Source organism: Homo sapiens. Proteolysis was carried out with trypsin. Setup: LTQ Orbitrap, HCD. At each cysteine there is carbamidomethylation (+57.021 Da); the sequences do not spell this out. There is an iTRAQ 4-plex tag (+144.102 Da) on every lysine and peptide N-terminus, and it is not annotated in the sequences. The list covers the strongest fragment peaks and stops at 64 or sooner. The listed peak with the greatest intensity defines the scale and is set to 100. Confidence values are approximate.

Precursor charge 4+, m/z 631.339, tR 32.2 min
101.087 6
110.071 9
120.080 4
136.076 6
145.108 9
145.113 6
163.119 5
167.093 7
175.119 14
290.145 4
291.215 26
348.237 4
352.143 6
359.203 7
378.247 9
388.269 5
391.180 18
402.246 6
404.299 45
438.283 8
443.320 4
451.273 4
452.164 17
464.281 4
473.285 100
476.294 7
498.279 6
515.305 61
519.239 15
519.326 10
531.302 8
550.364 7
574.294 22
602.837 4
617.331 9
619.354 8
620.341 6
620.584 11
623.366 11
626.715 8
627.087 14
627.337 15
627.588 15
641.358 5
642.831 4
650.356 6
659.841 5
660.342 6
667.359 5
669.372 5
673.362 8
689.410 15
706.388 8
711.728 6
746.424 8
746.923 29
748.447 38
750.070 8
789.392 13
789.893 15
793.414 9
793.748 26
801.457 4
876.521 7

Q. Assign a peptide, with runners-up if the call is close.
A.
* MDQITAQKEEDKVGGTPSR, high

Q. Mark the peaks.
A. 175.119 (y1); 359.203 (y3); 391.180 (b2); 464.281 (y8-H2O(2+)); 473.285 (y8(2+)); 519.239 (b3); 574.294 (y6); 602.837 (b8(2+)); 617.331 (b12(3+)); 627.087 (prec-NH3(4+)); 627.337 (prec-NH3(4+) iso1); 627.588 (prec-NH3(4+) iso2); 650.356 (b13(3+)); 659.841 (y11(2+)); 660.342 (y11(2+) iso1); 667.359 (b9(2+)); 673.362 (y7); 789.392 (b11(2+)); 789.893 (b11(2+) iso1)